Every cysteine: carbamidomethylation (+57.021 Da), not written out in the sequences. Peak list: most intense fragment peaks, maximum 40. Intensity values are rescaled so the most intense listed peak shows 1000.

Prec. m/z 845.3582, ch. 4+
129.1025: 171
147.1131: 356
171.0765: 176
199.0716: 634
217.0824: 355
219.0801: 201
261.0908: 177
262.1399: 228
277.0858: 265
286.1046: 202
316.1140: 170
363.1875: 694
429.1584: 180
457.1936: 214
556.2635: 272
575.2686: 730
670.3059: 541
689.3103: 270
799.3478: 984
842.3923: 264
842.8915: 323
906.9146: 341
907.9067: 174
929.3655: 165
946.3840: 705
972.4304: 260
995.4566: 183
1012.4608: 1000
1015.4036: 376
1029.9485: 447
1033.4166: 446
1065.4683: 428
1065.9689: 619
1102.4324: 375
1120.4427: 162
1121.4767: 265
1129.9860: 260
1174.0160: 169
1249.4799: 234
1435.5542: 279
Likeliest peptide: VPTEENEM[Oxidation]SSEADMECLNQRPPENPDTDK
Certainty: 65%
Close rivals: PVTEENEM[Oxidation]SSEADMECLNQRPPENPDTDK (confidence 30%)
These differ by one swap of neighbours.
Matched peaks (first sequence): y(9) = 1012.4608, b(7) = 799.3478, y(5) = 575.2686, b(8) = 946.3840, y(3) = 363.1875, int. SE-H2O = 199.0716, y(18)++ isotope = 1065.9689, b(6) = 670.3059, y(17)++ = 1029.9485, b(9) = 1033.4166, y(18)++ = 1065.4683, b(9)-H2O = 1015.4036, b(10)-H2O = 1102.4324, y(1) = 147.1131, int. SE = 217.0824, y(15)++ = 906.9146, y(14)++ isotope = 842.8915, b(13) = 1435.5542, b(5) = 556.2635, y(6) = 689.3103, int. EM[Oxidation] = 277.0858, y(19)-NH3++ = 1121.4767, y(14)++ = 842.3923, y(16)++ = 972.4304, y(19)++ = 1129.9860, b(11) = 1249.4799, y(2) = 262.1399, int. PTEE = 457.1936, int. ME = 261.0908, y(1)-H2O = 129.1025, int. EAD = 316.1140, b(8)-NH3 = 929.3655, b(10) = 1120.4427

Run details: The sample was taken from Homo sapiens. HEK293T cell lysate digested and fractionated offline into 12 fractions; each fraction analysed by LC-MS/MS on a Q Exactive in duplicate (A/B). Sample details: strain: HEK293T; material: cells; method: Q Exactive, data-dependent MS/MS. Proteins were subjected to digestion with trypsin. Fragmentation by HCD.